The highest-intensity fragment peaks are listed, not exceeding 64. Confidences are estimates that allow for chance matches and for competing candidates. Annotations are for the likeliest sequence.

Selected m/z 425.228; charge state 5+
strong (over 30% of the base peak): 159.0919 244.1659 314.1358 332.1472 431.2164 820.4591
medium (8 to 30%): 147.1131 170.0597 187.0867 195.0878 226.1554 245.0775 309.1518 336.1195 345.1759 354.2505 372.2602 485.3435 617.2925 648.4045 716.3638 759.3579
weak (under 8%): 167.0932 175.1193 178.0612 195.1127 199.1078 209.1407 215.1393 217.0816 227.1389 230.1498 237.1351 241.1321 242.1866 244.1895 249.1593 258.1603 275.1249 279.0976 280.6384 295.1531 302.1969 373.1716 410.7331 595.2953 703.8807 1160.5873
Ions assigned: b3-H2O 314.1358, y2 244.1659, immonium W 159.0919, b3 332.1472, b4 431.2164, y7 820.4591, b5++ 309.1518, y2-H2O 226.1554, b2 195.0878, y3 372.2602, internal GDY 336.1195, y1 147.1131, y4 485.3435, y5 648.4045, b6 716.3638, b5 617.2925, internal DE 245.0775, y3-H2O 354.2505, internal TKD 345.1759, internal HH 275.1249, internal LK 242.1866, internal HV 237.1351, y10-NH3 1160.5873, internal TK 230.1498, y2-NH3 227.1389, b10++ 595.2953, internal HV-CO 209.1407, y12++ 703.8807, internal DE-CO 217.0816, a2 167.0932, y7++ 410.7331, internal KDE 373.1716, internal DY 279.0976
Best match: GHHVWVTKDELGDYLKPK - very strong
Mods: none; Molecular formula: C98H148N26O27; Intensity explained: 87%; Bonds covered: 12 of 17; Protein: Large ribosomal subunit protein mL46 (MRPL46, Q9H2W6); Protein positions: 250-267; Organism: Homo sapiens

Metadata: Derived from Homo sapiens. Experimental condition: strain: HEK293T; material: cells; treatment: paclitaxel (mitotic arrest); time: mitosis; medium: DMEM with 10% fetal bovine serum; extract: anti-FLAG immunoprecipitation, in-gel digest. The protease used was trypsin. Recorded with HCD fragmentation (instrument: Q Exactive HF).